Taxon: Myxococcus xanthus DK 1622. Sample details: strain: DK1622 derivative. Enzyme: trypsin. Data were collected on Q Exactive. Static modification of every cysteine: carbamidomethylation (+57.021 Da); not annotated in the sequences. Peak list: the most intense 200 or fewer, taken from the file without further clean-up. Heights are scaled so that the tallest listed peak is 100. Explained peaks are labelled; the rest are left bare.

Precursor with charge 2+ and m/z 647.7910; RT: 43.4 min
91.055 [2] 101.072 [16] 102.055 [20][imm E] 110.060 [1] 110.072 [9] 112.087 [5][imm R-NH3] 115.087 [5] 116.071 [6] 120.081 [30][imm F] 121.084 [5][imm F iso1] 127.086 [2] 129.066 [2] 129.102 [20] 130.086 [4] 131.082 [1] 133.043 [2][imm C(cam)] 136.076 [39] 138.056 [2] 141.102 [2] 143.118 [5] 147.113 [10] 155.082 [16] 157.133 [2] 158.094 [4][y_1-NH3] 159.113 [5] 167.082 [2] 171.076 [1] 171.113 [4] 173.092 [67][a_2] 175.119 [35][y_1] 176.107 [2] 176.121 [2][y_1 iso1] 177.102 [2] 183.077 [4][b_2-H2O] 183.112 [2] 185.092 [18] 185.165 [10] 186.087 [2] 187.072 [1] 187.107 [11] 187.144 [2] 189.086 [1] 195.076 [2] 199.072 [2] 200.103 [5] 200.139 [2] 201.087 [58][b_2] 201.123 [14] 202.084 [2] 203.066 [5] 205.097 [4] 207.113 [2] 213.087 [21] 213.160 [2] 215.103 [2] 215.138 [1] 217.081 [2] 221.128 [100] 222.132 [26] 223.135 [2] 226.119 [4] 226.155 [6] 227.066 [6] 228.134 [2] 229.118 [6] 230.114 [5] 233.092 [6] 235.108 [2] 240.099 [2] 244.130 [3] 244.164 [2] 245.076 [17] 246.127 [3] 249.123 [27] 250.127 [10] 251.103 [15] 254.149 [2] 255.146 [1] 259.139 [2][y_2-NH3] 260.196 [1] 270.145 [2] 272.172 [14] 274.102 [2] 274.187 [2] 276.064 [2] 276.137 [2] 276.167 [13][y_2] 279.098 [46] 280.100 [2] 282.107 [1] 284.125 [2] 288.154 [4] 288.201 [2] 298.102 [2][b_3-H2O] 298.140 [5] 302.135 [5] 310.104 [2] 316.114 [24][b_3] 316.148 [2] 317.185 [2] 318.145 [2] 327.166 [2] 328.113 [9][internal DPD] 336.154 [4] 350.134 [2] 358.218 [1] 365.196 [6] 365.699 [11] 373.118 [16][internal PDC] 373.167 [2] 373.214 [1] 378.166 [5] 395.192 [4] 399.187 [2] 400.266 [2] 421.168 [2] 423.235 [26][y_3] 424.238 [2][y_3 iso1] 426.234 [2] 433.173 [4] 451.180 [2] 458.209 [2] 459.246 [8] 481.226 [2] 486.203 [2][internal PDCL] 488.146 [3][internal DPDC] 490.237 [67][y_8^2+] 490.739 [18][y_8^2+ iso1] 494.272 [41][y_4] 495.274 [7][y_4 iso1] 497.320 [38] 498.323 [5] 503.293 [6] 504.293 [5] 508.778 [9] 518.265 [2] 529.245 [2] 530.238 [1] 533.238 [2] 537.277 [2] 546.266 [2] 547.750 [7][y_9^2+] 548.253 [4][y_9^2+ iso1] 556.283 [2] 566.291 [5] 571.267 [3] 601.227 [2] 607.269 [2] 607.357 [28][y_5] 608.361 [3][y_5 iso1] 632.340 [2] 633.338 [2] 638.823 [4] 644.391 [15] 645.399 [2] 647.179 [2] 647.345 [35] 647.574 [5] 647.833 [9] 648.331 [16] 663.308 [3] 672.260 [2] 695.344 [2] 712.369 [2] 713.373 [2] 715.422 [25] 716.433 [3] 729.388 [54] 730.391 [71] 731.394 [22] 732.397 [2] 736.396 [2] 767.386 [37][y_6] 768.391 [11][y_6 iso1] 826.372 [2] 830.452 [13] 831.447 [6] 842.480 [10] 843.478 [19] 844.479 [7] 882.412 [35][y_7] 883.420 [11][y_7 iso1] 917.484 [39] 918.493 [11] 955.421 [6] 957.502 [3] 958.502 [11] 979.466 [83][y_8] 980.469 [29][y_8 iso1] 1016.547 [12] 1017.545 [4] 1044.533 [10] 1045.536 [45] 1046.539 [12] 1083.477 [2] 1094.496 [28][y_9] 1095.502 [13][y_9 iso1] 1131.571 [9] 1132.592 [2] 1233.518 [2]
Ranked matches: {"AEDPDCLAFTR": 0.99}
PTMs: only the fixed ones; Chemical formula: C54H83N15O20S; Matched intensity: 37%; Cleavages seen: 9 of 10; Taxon: Myxococcus xanthus; Neutral mass: 1293.567 Da; Residues the ladder does not order: A1-E2
Likely also present: TFSNLPETQVR, 2+, precursor 646.34. Ions: 249.123 b_2; 274.187 y_2; 336.154 b_3; 503.293 y_4; 632.340 y_5; 729.388 y_6